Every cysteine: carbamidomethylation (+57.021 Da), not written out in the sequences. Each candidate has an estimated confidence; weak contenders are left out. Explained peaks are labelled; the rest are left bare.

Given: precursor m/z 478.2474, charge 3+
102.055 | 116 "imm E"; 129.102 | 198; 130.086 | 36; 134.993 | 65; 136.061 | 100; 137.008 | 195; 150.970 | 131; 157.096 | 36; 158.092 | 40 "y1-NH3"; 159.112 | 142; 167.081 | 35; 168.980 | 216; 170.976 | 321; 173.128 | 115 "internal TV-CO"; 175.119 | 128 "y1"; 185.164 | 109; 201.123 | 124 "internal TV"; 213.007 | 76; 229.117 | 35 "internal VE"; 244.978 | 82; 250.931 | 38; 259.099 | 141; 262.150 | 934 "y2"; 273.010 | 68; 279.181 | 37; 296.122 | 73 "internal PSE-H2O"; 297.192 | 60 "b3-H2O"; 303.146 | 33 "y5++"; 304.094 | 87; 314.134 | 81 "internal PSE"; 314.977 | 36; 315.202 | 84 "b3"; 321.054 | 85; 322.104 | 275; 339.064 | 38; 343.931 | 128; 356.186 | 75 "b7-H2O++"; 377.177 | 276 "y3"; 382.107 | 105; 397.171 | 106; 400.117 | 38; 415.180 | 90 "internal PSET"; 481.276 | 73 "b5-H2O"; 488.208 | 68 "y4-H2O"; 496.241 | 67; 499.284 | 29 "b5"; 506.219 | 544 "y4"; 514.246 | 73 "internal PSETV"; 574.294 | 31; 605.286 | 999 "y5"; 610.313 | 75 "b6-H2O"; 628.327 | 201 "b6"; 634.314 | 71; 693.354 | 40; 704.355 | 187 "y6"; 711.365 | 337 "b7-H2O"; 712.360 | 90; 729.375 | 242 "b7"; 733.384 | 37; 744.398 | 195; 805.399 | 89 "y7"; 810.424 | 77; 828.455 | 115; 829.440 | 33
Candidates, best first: {"KSVPSETVVEDSR": 0.99}
Matched intensity: 58%; Bond coverage: 9 of 12; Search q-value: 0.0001; Measured neutral mass: 1431.720 Da; Residues the ladder does not order: K1-V3, P4-S5

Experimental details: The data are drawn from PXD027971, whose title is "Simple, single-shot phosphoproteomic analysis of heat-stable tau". Organisms in this study: Macaca mulatta and Rattus norvegicus. Sample details: material: dorsolateral prefrontal cortex; time: 7 years of age; age group: young; extract: heat-stable fraction, total lysate (unenriched). The proteins were cleaved with trypsin. Which instrument? Q Exactive.